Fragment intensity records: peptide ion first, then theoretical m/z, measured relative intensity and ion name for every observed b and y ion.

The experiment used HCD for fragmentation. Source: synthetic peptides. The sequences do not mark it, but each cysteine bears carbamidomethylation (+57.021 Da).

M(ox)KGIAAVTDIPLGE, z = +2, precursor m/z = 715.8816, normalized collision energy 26
- 148.0604/10 [y1]
- 205.0819/50 [y2]
- 276.1376/10 [b2]
- 318.1660/30 [y3]
- 415.2187/999 [y4]
- 446.2432/30 [b4]
- 452.2339/70 [b9^2+]
- 508.7759/40 [b10^2+]
- 517.2803/40 [b5]
- 528.3028/40 [y5]
- 557.3022/70 [b11^2+]
- 588.3174/40 [b6]
- 613.8443/40 [b12^2+]
- 642.3639/10 [y13^2+]
- 687.3858/110 [b7]
- 744.3774/40 [y7]
- 788.4335/20 [b8]
- 903.4604/100 [b9]
- 1016.5445/440 [b10]
- 1226.6813/20 [b12]

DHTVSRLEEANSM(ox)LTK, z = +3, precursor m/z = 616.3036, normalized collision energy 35
- 147.1128/350 [y1]
- 227.1082/26 [b4^2+]
- 248.1605/337 [y2]
- 253.0931/999 [b2]
- 348.6748/13 [b6^2+]
- 354.1408/104 [b3]
- 361.2445/104 [y3]
- 453.2092/13 [b4]
- 469.7382/26 [b8^2+]
- 534.2595/65 [b9^2+]
- 569.7780/65 [b10^2+]
- 595.3120/104 [y5]
- 626.7994/117 [b11^2+]
- 670.3155/91 [b12^2+]
- 697.8508/26 [y12^2+]
- 747.3851/91 [y13^2+]
- 780.3920/26 [y7]
- 797.9089/169 [y14^2+]
- 909.4346/26 [y8]
- 1138.5487/26 [b10]

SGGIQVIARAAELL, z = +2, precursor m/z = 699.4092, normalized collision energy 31
- 132.1019/240 [y1]
- 145.0608/60 [b2]
- 202.0822/440 [b3]
- 245.1860/629 [y2]
- 315.1663/549 [b4]
- 374.2286/40 [y3]
- 441.7614/160 [b9^2+]
- 443.2249/390 [b5]
- 445.2657/10 [y4]
- 477.2800/250 [b10^2+]
- 512.7985/170 [b11^2+]
- 516.3028/20 [y5]
- 542.2933/370 [b6]
- 577.3198/260 [b12^2+]
- 627.3824/30 [y12^2+]
- 633.8619/20 [b13^2+]
- 655.3774/80 [b7]
- 672.4039/220 [y6]
- 726.4145/50 [b8]
- 743.4410/549 [y7]
- 856.5251/999 [y8]
- 882.5156/100 [b9]
- 953.5527/110 [b10]
- 955.5935/699 [y9]
- 1024.5898/220 [b11]
- 1083.6521/689 [y10]
- 1153.6324/649 [b12]
- 1196.7361/10 [y11]
- 1266.7164/70 [b13]

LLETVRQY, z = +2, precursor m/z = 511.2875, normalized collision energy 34
- 182.0812/20 [y1]
- 227.1754/250 [b2]
- 310.1397/20 [y2]
- 356.2180/20 [b3]
- 466.2408/80 [y3]
- 565.3093/100 [y4]
- 666.3569/390 [y5]
- 712.4352/10 [b6]
- 795.3995/999 [y6]
- 908.4836/240 [y7]